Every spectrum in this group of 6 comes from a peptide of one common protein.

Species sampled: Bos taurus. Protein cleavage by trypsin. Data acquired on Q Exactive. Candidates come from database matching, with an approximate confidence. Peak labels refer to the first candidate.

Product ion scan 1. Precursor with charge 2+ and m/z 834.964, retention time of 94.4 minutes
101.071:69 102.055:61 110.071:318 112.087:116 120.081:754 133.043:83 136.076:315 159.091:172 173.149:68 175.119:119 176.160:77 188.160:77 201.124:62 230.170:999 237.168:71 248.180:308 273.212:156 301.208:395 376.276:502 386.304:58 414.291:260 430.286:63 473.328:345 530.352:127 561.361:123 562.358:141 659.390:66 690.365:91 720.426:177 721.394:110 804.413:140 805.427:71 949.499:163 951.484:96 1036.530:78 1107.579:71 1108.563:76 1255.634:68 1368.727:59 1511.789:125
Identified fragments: y1 376.28 | y2 562.36 | y4 720.43 | y7 1108.56 | y8 1255.63 | y9 1368.73 | b1 301.21 | b2 414.29 | b3 561.36 | b4 721.39 | b6 949.50 | b7 1036.53 | b8 1107.58 | a1 273.21 | imm. F 120.08 | imm. C(cam) 133.04 | imm. W 159.09 | intact tag 230.17
Match: (tmt)-ALFC(cam)LDSAWK(tmt) (99%)

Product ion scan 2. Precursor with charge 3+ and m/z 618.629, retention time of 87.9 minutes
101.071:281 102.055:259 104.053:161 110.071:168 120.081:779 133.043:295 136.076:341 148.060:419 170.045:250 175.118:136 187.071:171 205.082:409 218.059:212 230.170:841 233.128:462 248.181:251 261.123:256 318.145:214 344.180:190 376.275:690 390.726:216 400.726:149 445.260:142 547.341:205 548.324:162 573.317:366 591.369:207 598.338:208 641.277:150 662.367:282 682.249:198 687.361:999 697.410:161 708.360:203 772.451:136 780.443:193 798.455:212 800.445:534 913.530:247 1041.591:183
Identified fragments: y1 148.06 | y2 205.08 | y6 682.25 | b2 445.26 | b3 573.32 | b4 687.36 | b5 800.45 | b6 913.53 | b7 1041.59 | y2-H2O 187.07 | a5 772.45 | PYG internal 318.15 | imm. Q 101.07 | imm. E 102.06 | imm. M 104.05 | imm. C(cam) 133.04 | imm. Y 136.08 | intact tag 230.17
Match: (tmt)-NTQNLLQMPYGC(cam)GE (99%)

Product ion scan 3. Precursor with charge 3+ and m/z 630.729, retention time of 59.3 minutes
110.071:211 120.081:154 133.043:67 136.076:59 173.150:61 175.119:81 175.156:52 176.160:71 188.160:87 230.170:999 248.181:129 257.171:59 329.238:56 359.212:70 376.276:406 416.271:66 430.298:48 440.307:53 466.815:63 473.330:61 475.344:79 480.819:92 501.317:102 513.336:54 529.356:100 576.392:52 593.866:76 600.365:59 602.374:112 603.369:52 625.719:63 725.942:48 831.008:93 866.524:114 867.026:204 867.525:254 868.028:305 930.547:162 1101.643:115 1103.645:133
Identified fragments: y1 376.28 | y2 475.34 | y3 576.39 | y6 930.55 | y8^2 725.94 | b2 440.31 | b3 603.37 | b4^2 480.82 | b6^2 593.87 | imm. Y 136.08 | intact tag 230.17
Match: (tmt)-PIYK(tmt)PEQTVK(tmt) (99%)

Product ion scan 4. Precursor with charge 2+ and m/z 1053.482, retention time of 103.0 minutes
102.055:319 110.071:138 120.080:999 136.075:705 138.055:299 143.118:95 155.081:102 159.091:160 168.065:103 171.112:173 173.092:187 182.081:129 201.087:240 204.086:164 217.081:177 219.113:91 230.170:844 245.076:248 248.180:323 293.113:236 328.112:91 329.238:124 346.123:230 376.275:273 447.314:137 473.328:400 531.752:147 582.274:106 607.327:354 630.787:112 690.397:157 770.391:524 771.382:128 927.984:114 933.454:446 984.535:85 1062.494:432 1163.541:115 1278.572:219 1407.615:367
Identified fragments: y1 182.08 | b1 329.24 | b3 607.33 | b4 770.39 | b5 933.45 | b6 1062.49 | b7 1163.54 | b8 1278.57 | b9 1407.62 | y2-H2O 293.11 | AV-CO internal 143.12 | AV internal 171.11 | AE-CO internal 173.09 | AE internal 201.09 | TD internal 217.08 | FA internal 219.11 | DE internal 245.08 | ETD-H2O internal 328.11 | ETD internal 346.12 | imm. E 102.06 | imm. F 120.08 | imm. Y 136.08 | intact tag 230.17
Match: (tmt)-VYDYYETDEFAVAEY (90%)

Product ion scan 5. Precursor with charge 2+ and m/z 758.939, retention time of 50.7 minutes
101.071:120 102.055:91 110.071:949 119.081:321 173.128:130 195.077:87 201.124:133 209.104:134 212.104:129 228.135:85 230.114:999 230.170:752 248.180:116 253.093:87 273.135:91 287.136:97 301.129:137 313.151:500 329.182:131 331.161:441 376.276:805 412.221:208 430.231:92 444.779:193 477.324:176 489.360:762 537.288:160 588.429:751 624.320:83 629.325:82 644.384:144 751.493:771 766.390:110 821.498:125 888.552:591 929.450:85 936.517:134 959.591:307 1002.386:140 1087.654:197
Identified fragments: y1 376.28 | y2 489.36 | y3 588.43 | y4 751.49 | y5 888.55 | y5^2 444.78 | y6 959.59 | y7 1087.65 | y9^2 644.38 | b2 230.11 | b3 331.16 | b4 430.23 | b6 629.33 | b7 766.39 | b8 929.45 | b2-H2O 212.10 | b3-H2O 313.15 | b4-H2O 412.22 | TV-CO internal 173.13 | TV internal 201.12 | AH internal 209.10 | VQ internal 228.14 | HY-CO internal 273.14 | HY internal 301.13 | QTV internal 329.18 | imm. Q 101.07 | imm. H 110.07 | intact tag 230.17
Match: TQTVQAHYVLK(tmt) (99%)

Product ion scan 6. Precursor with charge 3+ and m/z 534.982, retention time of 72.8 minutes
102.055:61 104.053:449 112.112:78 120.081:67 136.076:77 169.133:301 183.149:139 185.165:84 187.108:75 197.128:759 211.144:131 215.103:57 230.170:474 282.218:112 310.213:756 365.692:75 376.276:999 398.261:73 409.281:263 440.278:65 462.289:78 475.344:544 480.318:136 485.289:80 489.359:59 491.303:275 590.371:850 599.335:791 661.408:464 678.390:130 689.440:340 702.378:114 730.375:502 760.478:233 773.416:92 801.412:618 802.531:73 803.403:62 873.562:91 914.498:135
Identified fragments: y1 376.28 | y2 475.34 | y3 590.37 | y4 689.44 | y5 802.53 | y6 873.56 | b2 398.26 | b3 485.29 | b4 599.34 | b5 730.38 | b6 801.41 | b7 914.50 | a5 702.38 | a6 773.42 | VD-CO internal 187.11 | VD internal 215.10 | imm. M 104.05 | intact tag 230.17
Match: (tmt)-PASNMAIVDVK(tmt) (99%)

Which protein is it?
Alpha-2-macroglobulin (A2M, Q7SIH1).